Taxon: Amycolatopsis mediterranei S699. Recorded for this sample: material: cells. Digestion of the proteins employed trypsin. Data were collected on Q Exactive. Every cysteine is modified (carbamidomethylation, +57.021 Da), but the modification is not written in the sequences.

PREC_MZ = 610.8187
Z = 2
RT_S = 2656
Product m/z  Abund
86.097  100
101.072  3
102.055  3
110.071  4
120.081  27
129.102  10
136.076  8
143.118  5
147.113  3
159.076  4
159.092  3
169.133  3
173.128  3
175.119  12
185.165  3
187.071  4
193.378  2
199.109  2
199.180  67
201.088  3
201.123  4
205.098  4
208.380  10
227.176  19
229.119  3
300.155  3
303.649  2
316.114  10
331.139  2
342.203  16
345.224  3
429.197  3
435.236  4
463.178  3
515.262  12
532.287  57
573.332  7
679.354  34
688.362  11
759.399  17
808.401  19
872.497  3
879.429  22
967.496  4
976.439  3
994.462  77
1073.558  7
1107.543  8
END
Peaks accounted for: 175.119: y1 | 435.236: y3 | 532.287: y4 | 679.354: y5 | 808.401: y6 | 879.429: y7 | 994.462: y8 | 1107.543: y9 | 227.176: b2 | 342.203: b3 | 515.262: y4-NH3 | 976.439: y8-H2O | 199.180: a2 | 159.076: DA-CO internal | 187.071: DA internal | 201.088: AE internal | 201.123: LD-CO internal | 229.119: LD internal | 300.155: LDA internal | 316.114: DAE internal | 429.197: LDAE internal | 86.097: immonium L/I | 102.055: immonium E | 120.081: immonium F | 136.076: immonium Y
Suggested sequence: LLDAEFPPYR, 0.99
Modifications: none
Calculated monoisotopic mass: 1219.6237 Da
Error: -0.7 ppm
Bonds covered: 8 of 9
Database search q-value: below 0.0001
Source protein: Beta sliding clamp (RAM_00010, A0A9R0NQ05)
Position in protein: 241-250
Neutral mass: 1219.623 Da
Probable second peptide in the scan: FGGSLADLDAVR/2 at m/z 610.82, with 205.098: b2 | 345.224: y3 | 573.332: y5 | 688.362: y6 | 759.399: y7 | 1073.558: y11